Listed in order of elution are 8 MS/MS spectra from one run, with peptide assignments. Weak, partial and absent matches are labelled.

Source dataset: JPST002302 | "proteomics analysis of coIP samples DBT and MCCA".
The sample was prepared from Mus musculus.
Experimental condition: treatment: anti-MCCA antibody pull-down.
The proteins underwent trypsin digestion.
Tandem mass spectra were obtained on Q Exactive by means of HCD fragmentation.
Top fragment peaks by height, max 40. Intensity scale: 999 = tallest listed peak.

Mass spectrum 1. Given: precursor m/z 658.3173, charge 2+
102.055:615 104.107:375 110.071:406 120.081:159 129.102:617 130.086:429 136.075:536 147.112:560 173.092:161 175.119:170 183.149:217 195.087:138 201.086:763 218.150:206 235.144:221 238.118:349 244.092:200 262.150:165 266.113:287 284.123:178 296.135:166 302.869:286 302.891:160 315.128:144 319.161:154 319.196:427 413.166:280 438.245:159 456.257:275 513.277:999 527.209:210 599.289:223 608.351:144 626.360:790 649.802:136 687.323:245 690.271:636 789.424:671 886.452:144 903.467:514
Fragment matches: 147.112: y1 +K, 218.150: y2 +A, 319.196: y3 +T, 456.257: y4 +H, 513.277: y5 +G, 626.360: y6 +L, 789.424: y7 +Y, 903.467: y8 +N, 284.123: b3 +E[Dehydrated]TA, 413.166: b4 +E, 527.209: b5 +N, 690.271: b6 +Y, 129.102: y1-18, 130.086: y1-17, 438.245: y4-18, 608.351: y6-18, 266.113: b3-18, 649.802: precursor-17(2+), 173.092: TA internal, 195.087: GH internal, 201.086: AE internal, 244.092: EN internal, 296.135: GHT internal, 315.128: AEN internal, 102.055: imm E, 110.071: imm H, 136.075: imm Y
ID: E[Dehydrated]TAENYLGHTAK
Estimated confidence: 0.55
Alternatives: ET[Dehydrated]AENYLGHTAK, probability 0.25; ETAE[Dehydrated]NYLGHTAK, probability 0.05
These differ only in where the modification sits.
From protein: Stress-70 protein, mitochondrial (Hspa9, P38647); Location: 176-187; Neutral mass: 1314.620 Da

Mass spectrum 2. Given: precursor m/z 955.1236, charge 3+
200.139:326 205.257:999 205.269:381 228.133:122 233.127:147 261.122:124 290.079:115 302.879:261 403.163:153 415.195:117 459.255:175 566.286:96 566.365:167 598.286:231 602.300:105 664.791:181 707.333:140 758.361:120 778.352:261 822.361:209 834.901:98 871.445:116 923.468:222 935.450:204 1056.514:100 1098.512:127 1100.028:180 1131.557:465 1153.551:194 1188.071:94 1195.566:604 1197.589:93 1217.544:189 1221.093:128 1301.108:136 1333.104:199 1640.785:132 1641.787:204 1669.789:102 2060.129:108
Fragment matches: 459.255: y5, 822.361: y8 +TM[Oxidation]D, 935.450: y9 +L, 1098.512: y10 +Y, 1195.566: y11 +P, 598.286: y11(2+), 1188.071: y22(2+), 200.139: b2 +AK, 602.300: b5 +C[Carbamidomethyl]EL, 664.791: b12(2+), 778.352: b14(2+) +IN, 834.901: b15(2+) +L, 758.361: y8-64, 871.445: y9-64, 566.286: y11-64(2+), 403.163: C[Carbamidomethyl]EL internal
ID: AKC[Carbamidomethyl]ELSSSVQTDINLPYLTM[Oxidation]DASGPK with a sodium ion in place of a proton (+21.982 Da) (unlocalised)
Estimated confidence: 0.40
Alternatives: something unlisted, probability 0.60
Neutral mass: 2862.349 Da

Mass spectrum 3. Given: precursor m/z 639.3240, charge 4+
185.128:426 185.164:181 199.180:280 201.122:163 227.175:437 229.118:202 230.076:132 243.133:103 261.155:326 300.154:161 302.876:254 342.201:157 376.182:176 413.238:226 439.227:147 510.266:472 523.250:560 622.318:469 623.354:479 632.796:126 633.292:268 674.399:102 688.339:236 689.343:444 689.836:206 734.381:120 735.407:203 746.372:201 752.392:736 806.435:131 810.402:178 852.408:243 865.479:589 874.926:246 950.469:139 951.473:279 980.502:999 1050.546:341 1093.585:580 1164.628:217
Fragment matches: 261.155: y2 +NK, 376.182: y3 +D, 523.250: y4 +F, 622.318: y5 +V, 735.407: y6 +L, 806.435: y7 +A, 230.076: b2 +N[Deamidated]N, 633.292: b11(2+), 689.836: b12(2+) +L, 746.372: b13(2+) +I, 810.402: b14(2+) +Q, 874.926: b15(2+) +E, 300.154: LEG internal, 413.238: EALV internal
ID: N[Deamidated]NIDKLEGDHQLIQEALVFDNK
Estimated confidence: 0.65
Alternatives: NN[Deamidated]IDKLEGDHQLIQEALVFDNK, probability 0.30
These differ only in where the modification sits.
From protein: Alpha-actinin-2 (Actn2, Q9JI91); Location: 690-711; Neutral mass: 2553.267 Da

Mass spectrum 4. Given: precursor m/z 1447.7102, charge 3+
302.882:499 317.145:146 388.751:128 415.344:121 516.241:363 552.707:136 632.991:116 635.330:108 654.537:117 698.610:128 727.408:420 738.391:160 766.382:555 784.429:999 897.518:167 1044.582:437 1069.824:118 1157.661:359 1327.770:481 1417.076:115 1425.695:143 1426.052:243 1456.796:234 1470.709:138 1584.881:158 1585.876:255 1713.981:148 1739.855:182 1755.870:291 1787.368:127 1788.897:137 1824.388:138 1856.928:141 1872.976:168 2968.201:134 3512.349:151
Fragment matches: 727.408: y7, 784.429: y8 +G, 897.518: y9 +I, 1044.582: y10 +F, 1157.661: y11 +I, 1327.770: y13 +GI, 1584.881: y15 +QE, 1787.368: y32(2+), 317.145: b4, 516.241: b6 +QA, 766.382: b8 +IH, 1470.709: b15-17, 738.391: a8, 1585.876: y15+i
ID: SSAAQAIHPGYGFLSENM[Oxidation]EFAELC[Carbamidomethyl]KQEGIIFIGPPSSAIR as its M+2 isotope
Estimated confidence: 0.75
Alternatives: SSAAQAIHP[Oxidation]GYGFLSENMEFAELC[Carbamidomethyl]KQEGIIFIGPPSSAIR as its M+2 isotope, probability 0.10; something unlisted, probability 0.15
These differ only in where the modification sits.
From protein: Methylcrotonoyl-CoA carboxylase subunit alpha, mitochondrial (Mccc1, Q99MR8); Location: 115-154; Neutral mass: 4340.109 Da (M+2 peak)

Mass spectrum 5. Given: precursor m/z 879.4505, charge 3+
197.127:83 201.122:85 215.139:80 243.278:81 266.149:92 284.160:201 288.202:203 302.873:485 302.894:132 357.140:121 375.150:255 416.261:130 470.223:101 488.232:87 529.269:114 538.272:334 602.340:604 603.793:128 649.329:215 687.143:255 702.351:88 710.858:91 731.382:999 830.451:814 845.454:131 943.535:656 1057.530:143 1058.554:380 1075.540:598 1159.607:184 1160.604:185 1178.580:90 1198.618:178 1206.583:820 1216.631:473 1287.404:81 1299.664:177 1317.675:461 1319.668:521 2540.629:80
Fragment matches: 288.202: y2 +LR, 416.261: y3 +Q, 602.340: y4 +W, 731.382: y5 +E, 830.451: y6 +V, 943.535: y7 +L, 1058.554: y8 +D, 1159.607: y9 +T, 1216.631: y10 +G, 1317.675: y11 +T, 284.160: b2 +[Acetyl]-LQ, 649.329: b5 +VEH, 845.454: b7 +PV, 1075.540: b9 +TE, 538.272: b9(2+), 1206.583: b10 +M, 603.793: b10(2+), 1319.668: b11 +I, 710.858: b12(2+) +T, 1198.618: y10-18, 1299.664: y11-18, 266.149: b2-18, 1057.530: b9-18, 529.269: b9-18(2+), 702.351: b12-17(2+), 1178.580: a10, 197.127: PV internal, 201.122: VT internal, 215.139: IT internal, 375.150: TGTD internal, 1160.604: y9+i
ID: [Acetyl]-LQVEHPVTEMITGTDLVEWQLR
Estimated confidence: 0.70
Alternatives: something unlisted, probability 0.30
Neutral mass: 2635.330 Da

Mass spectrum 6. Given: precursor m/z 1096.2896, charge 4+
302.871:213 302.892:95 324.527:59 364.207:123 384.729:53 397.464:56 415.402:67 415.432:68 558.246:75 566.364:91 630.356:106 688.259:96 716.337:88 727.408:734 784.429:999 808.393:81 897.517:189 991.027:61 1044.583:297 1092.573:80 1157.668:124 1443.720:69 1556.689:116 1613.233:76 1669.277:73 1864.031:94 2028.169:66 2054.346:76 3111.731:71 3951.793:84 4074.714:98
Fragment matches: none
ID: none found
Neutral mass: 4381.129 Da

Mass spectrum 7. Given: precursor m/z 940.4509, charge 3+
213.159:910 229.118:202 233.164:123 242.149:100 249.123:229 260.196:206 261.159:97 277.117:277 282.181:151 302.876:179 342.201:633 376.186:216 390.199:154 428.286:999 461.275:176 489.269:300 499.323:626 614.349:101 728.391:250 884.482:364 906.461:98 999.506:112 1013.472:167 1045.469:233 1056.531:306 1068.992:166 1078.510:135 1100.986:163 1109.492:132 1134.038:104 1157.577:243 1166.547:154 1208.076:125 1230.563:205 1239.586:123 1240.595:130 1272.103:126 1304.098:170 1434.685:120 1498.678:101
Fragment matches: 260.196: y2 +LK, 428.286: y4 +PA, 499.323: y5 +A, 614.349: y6 +D, 728.391: y7 +N, 884.482: y9 +GV, 999.506: y10 +D, 1056.531: y11 +G, 1157.577: y12 +T, 1045.469: y20(2+), 1109.492: y21(2+) +Q, 1304.098: y24(2+) +EFL, 213.159: b2 +IV, 342.201: b3 +E, 489.269: b4 +F, 1230.563: b10, 1013.472: y20-64(2+), 1100.986: y21-17(2+), 1272.103: y24-64(2+), 461.275: a4, 229.118: VE internal, 233.164: FL-28 internal, 242.149: LQ internal, 249.123: EF-28 internal, 261.159: FL internal, 277.117: EF internal, 282.181: PAL internal, 376.186: VEF internal, 390.199: EFL internal
ID: IVEFLQSFDEITAM[Oxidation]TGDGVNDAPALK + a sodium ion in place of a proton (+21.982 Da) (site open)
Estimated confidence: 0.90
From protein: Sarcoplasmic/endoplasmic reticulum calcium ATPase 2 (Atp2a2, O55143); Location: 686-711; Neutral mass: 2818.331 Da

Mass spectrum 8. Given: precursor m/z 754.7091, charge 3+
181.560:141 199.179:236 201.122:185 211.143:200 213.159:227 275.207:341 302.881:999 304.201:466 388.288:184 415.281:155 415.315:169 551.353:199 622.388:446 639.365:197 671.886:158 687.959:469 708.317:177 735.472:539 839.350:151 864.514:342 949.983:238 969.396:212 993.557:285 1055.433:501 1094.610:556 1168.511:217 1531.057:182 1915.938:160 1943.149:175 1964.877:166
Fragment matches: 275.207: y2 +KK, 388.288: y3 +L, 551.353: y4 +Y, 622.388: y5 +A, 735.472: y6 +L, 864.514: y7 +E, 993.557: y8 +E, 1094.610: y9 +T, 839.350: b7, 1055.433: b9 +ES, 1168.511: b10 +L, 201.122: SL internal
ID: ADLEM[Oxidation]QIESLTEELAYLKK, carrying a sodium ion in place of a proton (+21.982 Da) at an undetermined site
Estimated confidence: 0.90
From protein: Keratin, type I cytoskeletal 10 (KRT10, P13645); Location: 267-285; Neutral mass: 2261.105 Da